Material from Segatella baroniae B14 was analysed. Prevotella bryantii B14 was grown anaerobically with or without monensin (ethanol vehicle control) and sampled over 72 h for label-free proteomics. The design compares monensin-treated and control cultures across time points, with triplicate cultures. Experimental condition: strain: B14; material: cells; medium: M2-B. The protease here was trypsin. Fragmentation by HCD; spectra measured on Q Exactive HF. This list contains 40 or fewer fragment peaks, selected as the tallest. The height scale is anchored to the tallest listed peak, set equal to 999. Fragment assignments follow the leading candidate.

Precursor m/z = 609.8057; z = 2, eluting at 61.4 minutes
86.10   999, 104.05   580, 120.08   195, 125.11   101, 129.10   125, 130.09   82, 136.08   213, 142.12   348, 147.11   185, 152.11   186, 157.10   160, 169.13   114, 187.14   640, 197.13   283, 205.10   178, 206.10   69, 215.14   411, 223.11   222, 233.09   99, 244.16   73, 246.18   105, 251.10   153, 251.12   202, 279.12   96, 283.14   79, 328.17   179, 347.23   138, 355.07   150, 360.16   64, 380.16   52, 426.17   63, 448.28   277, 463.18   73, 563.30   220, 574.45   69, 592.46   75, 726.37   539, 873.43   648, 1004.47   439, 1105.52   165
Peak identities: 86.10 = immonium L/I, 104.05 = immonium M, 120.08 = immonium F, 129.10 = y1-H2O+, 130.09 = y1-NH3+, 136.08 = immonium Y, 147.11 = y1+, 187.14 = a2+, 197.13 = b2-H2O+, 205.10 = internal TM-CO, 215.14 = b2+, 233.09 = internal TM, 246.18 = y2+, 328.17 = b3-H2O+, 347.23 = y3+, 426.17 = internal FYD, 448.28 = y4+, 563.30 = y5+, 726.37 = y6+, 873.43 = y7+, 1004.47 = y8+, 1105.52 = y9+
Suggested sequence: LTMFYDTTVK - 0.99
Mods: none
Formula: C56H87N11O17S
Intensity explained: 75%
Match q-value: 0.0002
Source protein: Putative lipoprotein (PBR_1938, D8DWB0)
Residues: 267-276
Observed mass: 1217.597 Da
Order not shown by the fragments: none